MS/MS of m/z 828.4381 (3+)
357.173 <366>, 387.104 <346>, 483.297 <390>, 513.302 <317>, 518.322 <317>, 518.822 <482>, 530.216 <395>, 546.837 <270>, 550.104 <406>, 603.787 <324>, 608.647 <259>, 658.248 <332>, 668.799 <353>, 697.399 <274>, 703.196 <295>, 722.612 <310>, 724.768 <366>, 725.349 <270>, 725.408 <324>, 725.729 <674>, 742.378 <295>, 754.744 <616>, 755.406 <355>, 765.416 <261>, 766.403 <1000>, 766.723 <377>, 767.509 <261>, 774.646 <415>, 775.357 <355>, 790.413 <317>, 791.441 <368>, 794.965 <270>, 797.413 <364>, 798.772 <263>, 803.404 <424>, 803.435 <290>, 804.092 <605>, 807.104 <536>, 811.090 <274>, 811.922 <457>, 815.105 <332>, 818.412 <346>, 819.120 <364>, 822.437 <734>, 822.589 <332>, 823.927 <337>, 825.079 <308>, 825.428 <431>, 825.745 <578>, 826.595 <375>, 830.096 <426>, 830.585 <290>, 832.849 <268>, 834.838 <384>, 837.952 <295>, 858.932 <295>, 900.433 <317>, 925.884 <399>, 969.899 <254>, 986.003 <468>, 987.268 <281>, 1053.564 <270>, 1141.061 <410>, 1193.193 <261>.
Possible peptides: {"SVKAKTAHIVLEDGTKM[Oxidation]KGYSFG": "low"}
Labelled peaks: 518.322 b10 2+, 530.216 y5, 603.787 y11 2+, 725.408 b14 2+, 766.403 y21 3+, 807.104 precursor-CH4SO 3+, 822.437 precursor-H2O 3+

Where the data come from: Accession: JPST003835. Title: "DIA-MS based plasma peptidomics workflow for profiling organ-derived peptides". Biological source: Mus musculus. Conditions of this sample: material: liver; extract: endogenous peptide extract. Take into account that no protease digestion was applied to these peptides. The instrument was timsTOF HT.